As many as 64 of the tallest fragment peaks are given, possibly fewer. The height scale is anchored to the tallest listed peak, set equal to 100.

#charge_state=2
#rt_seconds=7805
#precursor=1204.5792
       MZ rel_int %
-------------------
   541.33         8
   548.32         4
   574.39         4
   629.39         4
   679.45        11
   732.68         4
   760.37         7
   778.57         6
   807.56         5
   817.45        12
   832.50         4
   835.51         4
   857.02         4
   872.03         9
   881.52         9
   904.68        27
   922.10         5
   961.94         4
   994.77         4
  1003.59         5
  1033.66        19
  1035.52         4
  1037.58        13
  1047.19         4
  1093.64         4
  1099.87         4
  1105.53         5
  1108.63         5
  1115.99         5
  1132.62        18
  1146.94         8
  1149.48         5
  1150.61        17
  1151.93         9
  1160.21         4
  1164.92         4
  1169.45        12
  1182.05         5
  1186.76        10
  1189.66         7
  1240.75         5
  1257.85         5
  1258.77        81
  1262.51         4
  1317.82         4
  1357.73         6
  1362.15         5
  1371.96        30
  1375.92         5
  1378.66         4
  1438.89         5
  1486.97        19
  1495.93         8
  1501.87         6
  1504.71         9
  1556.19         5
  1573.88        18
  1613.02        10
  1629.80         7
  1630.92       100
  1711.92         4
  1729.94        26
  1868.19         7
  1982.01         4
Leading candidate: ADESYLVGSDLGPAESYLNIER(+10.01) (secure)
PTMs: a heavy SILAC label on R22; Mass error: +0.8 ppm; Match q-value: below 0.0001; Species: Staphylococcus aureus; Precursor neutral mass: 2407.144 Da; Residues the ladder does not order: D2-E3, G12-A14, S16-L18, I20-R22
Interpreted peaks:
  541.33 y4
  548.32 b5-H2O
  679.45 b6
  760.37 b7-H2O
  778.57 b7
  807.56 a8
  817.45 y6 or b8-H2O
  835.51 b8
  904.68 y7
  922.10 y17(2+)
  1003.59 y18(2+)
  1033.66 y8
  1037.58 b10
  1047.19 y19(2+)
  1132.62 b11-H2O
  1150.61 b11
  1169.45 y21(2+)
  1189.66 b12-H2O
  1240.75 y11-H2O
  1258.77 y11
  1357.73 b14-H2O
  1371.96 y12
  1375.92 b14
  1486.97 y13
  1504.71 b15
  1573.88 y14
  1613.02 y15-H2O
  1630.92 y15
  1711.92 y16-H2O
  1729.94 y16
  1868.19 b18
  1982.01 b19

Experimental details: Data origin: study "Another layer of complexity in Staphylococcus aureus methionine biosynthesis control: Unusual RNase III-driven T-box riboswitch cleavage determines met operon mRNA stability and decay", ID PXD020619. Biological source: Staphylococcus aureus subsp. aureus str. Newman. Digestion: trypsin. Fragmented by CID. Fragment masses are of low resolution, good to about 0.5 m/z.